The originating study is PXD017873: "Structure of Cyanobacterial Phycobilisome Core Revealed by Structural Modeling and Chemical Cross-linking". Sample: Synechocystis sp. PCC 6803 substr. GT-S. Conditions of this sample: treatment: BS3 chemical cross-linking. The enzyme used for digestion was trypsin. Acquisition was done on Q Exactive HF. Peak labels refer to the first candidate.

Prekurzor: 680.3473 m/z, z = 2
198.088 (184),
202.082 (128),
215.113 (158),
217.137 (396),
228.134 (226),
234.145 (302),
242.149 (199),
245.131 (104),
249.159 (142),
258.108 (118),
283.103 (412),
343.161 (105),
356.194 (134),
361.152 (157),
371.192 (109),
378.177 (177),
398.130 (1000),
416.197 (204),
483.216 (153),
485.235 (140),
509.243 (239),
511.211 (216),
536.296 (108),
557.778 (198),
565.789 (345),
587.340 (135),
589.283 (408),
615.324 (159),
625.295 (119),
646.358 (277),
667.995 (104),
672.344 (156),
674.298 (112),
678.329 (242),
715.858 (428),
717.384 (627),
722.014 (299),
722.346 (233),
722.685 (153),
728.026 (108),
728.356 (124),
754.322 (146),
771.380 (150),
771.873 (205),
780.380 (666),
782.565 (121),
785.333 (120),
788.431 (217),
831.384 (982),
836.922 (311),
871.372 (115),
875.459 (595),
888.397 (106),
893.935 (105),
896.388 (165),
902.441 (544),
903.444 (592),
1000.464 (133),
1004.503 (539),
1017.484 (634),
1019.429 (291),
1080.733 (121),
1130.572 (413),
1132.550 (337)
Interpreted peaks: 228.13 is b2, 356.19 is b3, 371.19 is int LQE, 485.24 is b4, 557.78 is y11-H2O²⁺, 625.30 is b6-H2O, 646.36 is y6, 717.38 is y7, 788.43 is y8, 875.46 is y9, 1004.50 is y10, 1132.55 is y11
Proposed peptides: {"(+43.01)-ALQESAASELAAR": 0.75, "other": 0.25}
Neutral mass: 1358.680 Da